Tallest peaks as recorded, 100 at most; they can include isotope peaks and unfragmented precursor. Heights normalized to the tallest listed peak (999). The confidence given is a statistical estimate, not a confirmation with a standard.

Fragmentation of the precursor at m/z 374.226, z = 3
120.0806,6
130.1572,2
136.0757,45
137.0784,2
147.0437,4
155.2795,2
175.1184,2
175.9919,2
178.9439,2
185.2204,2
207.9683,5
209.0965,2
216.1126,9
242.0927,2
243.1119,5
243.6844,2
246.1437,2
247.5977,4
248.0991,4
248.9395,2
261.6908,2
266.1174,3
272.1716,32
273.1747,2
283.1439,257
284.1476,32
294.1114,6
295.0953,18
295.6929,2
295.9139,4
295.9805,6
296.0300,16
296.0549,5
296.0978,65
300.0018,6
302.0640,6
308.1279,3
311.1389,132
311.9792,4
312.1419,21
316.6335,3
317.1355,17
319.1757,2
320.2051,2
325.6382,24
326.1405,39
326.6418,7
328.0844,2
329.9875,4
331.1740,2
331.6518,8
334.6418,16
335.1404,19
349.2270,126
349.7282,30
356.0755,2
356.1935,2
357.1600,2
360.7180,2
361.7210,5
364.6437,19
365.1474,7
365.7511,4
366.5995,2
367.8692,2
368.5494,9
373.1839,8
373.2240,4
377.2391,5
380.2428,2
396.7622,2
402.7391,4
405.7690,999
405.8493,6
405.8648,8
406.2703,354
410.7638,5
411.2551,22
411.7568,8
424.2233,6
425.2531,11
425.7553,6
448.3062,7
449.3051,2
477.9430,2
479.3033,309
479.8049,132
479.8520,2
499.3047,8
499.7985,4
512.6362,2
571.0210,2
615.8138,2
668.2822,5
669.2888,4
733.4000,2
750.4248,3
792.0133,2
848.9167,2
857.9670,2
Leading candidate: YFLGRLVPR (confidence 0.99)
Modified residues: none
Cleavages seen: 7 of 8
Protein: TYRO protein tyrosine kinase-binding protein (TYROBP, O43914)
Organism: Homo sapiens
Precursor neutral mass: 1119.656 Da
Order taken from the database: G4-R5
Peak identities: 405.7690 = y7++; 406.2703 = y7++ isotope; 479.3033 = y8++; 283.1439 = a2; 311.1389 = b2; 479.8049 = y8++ isotope; 349.2270 = y6++; 136.0757 = imm. Y; 272.1716 = y2; 284.1476 = a2 isotope; 349.7282 = y6++ isotope; 312.1419 = b2 isotope; 425.2531 = b7++; 368.5494 = parent-NH3+++; 120.0806 = imm. F; 424.2233 = b3; 425.7553 = b7++ isotope; 750.4248 = b6; 733.4000 = b6-NH3; 273.1747 = y2 isotope; 175.1184 = y1; 137.0784 = imm. Y isotope; 319.1757 = b5++

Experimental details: The biological material was derived from Homo sapiens. Sample conditions: material: peripheral blood mononuclear cells; clinical group: acute myeloid leukemia; extract: HLA-bound peptides (immunoprecipitation). There was no protease digestion in this experiment. The fragmentation method was CID.